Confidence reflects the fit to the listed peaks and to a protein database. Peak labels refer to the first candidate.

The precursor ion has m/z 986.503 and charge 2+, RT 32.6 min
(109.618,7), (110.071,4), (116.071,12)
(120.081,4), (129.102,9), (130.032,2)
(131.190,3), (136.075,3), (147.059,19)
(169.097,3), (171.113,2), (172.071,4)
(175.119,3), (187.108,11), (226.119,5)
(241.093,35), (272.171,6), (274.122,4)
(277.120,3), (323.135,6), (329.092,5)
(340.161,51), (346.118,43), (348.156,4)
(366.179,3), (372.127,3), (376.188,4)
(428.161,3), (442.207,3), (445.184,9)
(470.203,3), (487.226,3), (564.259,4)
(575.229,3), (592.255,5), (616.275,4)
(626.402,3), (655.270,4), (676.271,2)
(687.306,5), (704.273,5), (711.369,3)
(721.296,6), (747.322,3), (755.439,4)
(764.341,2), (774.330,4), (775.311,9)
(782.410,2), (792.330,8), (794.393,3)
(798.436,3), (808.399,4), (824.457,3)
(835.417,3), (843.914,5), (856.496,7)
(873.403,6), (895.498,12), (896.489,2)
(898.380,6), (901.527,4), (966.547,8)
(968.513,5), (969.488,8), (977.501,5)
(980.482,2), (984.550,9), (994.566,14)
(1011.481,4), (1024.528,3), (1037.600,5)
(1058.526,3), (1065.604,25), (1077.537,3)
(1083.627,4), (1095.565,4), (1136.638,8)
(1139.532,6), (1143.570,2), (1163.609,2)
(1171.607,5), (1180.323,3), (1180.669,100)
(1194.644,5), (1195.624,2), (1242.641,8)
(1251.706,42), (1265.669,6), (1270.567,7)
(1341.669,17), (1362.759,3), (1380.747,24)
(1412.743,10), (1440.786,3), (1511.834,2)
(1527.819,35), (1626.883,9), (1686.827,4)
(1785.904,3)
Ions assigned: 116.071 y1 | 120.081 imm(F) | 169.097 y2-H2O | 171.113 int AV | 172.071 b2 | 187.108 y2 | 274.122 int C(pam)V | 277.120 int FE | 329.092 b3-NH3 | 346.118 b3 | 348.156 int FEA | 376.188 int VFE | 428.161 b4-NH3 | 445.184 b4 | 564.259 a5 | 575.229 b5-NH3 | 592.255 b5 | 626.402 y6 | 704.273 b6-NH3 | 721.296 b6 | 755.439 y7 | 764.341 a7 | 774.330 b7-H2O | 775.311 b7-NH3 | 792.330 b7 | 808.399 b14 2+ | 843.914 b15 2+ | 856.496 y8 | 966.547 y9-H2O | 977.501 precursor-H2O 2+ | 984.550 y9 | 1065.604 y10-H2O | 1083.627 y10 | 1180.669 y11 | 1251.706 y12 | 1380.747 y13 | 1527.819 y14 | 1626.883 y15 | 1686.827 b15 | 1785.904 b16
Top candidate: NGC(pam)VFEAPVQTERLAVAP (90%)
Calculated monoisotopic mass: 1970.9884 Da
Matched intensity: 55%
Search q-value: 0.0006

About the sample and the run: Species of origin: Akkermansia muciniphila ATCC BAA-835. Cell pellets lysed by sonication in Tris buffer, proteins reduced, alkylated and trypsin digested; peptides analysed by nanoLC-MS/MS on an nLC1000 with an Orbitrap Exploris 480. The sample: strain: MucT (ATCC BAA-835); material: cells; medium: basal medium; treatment: vehicle control; time: 12 h. Enzyme: trypsin. Instrument used: Orbitrap Exploris 480. Fragmentation used: HCD.